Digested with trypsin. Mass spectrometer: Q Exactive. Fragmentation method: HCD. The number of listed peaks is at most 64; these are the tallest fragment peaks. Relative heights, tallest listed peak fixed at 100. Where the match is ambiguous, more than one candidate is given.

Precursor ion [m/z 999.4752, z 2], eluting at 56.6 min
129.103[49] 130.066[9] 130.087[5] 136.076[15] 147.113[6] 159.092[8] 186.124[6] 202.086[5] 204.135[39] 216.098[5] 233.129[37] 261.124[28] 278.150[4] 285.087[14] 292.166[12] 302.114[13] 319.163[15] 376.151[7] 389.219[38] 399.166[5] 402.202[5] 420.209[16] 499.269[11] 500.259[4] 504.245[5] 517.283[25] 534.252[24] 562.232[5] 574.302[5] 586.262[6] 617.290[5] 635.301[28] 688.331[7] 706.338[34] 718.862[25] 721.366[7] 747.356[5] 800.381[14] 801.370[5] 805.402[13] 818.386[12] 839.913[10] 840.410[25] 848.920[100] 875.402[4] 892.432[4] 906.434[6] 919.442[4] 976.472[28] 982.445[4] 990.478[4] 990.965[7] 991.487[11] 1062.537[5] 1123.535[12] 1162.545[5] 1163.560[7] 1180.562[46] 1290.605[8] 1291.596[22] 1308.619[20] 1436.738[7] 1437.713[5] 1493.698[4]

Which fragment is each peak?
129.103 = y1-H2O | 130.087 = y1-NH3 | 136.076 = Imm-Y | 147.113 = y1 | 159.092 = Imm-W | 186.124 = y2-H2O | 204.135 = y2 | 216.098 = int(TN) | 233.129 = int(PY-CO) | 261.124 = int(PY) | 292.166 = int(YK) | 302.114 = b2 | 319.163 = y3 | 376.151 = int(DPY) | 389.219 = int(PYK) | 399.166 = b3 | 402.202 = y4-H2O | 420.209 = y4 | 504.245 = int(DPYK) | 534.252 = y5 | 562.232 = b4 | 574.302 = int(PYKQG) | 617.290 = y6-H2O | 635.301 = y6 | 688.331 = y7-H2O | 706.338 = y7 | 718.862 = y14++ | 721.366 = int(PYKQGF) | 805.402 = y8 | 818.386 = b6 | 839.913 = y16-H2O++ | 848.920 = y16++ | 875.402 = b7 | 906.434 = y17++ | 919.442 = y9 | 976.472 = y10 | 990.965 = precursor-NH3++ | 1123.535 = y11 | 1162.545 = y12-H2O | 1180.562 = y12 | 1290.605 = y13-H2O | 1291.596 = y13-NH3 | 1308.619 = y13

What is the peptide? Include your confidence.
1) WDPYKQGFGNVATNTDGK (0.99)

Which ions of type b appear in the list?
b2, b3, b4, b6 and b7.